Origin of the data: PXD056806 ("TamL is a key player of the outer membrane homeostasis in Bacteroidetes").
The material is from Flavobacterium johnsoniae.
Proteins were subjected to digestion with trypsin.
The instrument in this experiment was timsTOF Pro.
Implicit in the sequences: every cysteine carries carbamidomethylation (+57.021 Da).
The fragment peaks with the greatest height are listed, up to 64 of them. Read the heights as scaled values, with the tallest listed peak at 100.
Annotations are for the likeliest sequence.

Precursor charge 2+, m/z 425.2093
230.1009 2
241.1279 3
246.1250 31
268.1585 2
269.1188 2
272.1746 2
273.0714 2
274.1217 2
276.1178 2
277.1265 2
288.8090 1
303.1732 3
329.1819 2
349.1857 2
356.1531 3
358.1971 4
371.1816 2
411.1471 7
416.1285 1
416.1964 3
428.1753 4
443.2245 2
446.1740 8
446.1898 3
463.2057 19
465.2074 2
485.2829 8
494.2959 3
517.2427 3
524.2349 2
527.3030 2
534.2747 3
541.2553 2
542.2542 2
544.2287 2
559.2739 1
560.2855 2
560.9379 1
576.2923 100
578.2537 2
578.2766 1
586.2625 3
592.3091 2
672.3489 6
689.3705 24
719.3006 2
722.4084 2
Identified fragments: 576.2923 is y5; 246.1250 is a2; 689.3705 is y6; 672.3489 is y6-17; 274.1217 is b2; 559.2739 is y5-17
First choice: CLQEATK
Confidence: speculative
Observed mass: 848.404 Da